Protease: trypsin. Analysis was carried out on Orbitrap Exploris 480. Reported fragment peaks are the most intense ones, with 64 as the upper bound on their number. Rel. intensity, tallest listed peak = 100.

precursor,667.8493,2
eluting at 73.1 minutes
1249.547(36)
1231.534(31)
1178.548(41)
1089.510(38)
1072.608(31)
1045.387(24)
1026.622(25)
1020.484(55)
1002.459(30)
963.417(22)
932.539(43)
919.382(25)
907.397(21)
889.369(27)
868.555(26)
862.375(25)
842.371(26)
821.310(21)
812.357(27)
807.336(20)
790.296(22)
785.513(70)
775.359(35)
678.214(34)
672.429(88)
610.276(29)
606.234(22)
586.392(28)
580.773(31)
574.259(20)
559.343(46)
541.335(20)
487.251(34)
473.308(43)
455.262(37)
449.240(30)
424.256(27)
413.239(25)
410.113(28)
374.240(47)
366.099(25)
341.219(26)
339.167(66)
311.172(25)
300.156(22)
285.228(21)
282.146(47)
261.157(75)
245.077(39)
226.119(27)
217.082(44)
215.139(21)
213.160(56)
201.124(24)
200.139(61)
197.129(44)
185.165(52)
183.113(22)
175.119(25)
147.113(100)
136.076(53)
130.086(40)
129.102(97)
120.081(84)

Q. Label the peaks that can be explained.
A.
  147.113 y1 +K
  559.343 y5
  672.429 y6 +L
  785.513 y7 +I
  245.077 b2 +DE
  129.102 y1-H2O
  130.086 y1-NH3
  541.335 y5-H2O
  868.555 y8-CH4SO
  1026.622 y10-CH4SO
  1072.608 y10-H2O
  217.082 a2
  300.156 LAD internal
  413.239 ILAD internal

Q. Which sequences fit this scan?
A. DEGTM(ox)ILADLIK
Confidence: 99%
Other candidates: -

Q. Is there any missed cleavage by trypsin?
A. Zero.